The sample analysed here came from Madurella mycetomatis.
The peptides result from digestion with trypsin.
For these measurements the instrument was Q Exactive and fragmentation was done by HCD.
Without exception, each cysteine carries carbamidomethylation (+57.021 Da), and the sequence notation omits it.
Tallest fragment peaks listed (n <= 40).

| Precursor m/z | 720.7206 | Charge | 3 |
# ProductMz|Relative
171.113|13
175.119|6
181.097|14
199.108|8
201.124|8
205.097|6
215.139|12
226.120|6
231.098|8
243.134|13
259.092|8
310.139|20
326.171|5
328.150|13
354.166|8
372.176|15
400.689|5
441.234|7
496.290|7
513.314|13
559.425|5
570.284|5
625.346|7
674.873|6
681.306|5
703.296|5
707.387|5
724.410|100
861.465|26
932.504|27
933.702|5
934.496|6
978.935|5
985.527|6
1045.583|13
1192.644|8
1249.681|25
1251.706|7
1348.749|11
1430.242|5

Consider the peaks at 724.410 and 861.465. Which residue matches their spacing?
With a residue mass of 137.059, histidine (H) matches the gap of 137.055.

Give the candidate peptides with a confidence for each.
PTELEELVGFIAHPNPQIR [0.99]

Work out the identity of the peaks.
724.410: y6; 932.504: y8; 861.465: y7; 1249.681: y11; 310.139: b3-18; 372.176: internal ELE; 181.097: b2-18; 328.150: b3; 171.113: a2; 243.134: internal EL; 513.314: y4; 1045.583: y9; 215.139: internal EL-28; 1348.749: y12; 259.092: internal EE; 354.166: internal ELE-18; 231.098: internal TE; 199.108: b2; 496.290: y4-17; 441.234: b4; 625.346: y11^2; 175.119: y1; 674.873: y12^2; 205.097: internal GF; 226.120: internal PQ; 681.306: b6-18; 707.387: y6-17

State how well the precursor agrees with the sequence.
From the calculated m/z, 720.7198, an error of +1.1 ppm follows.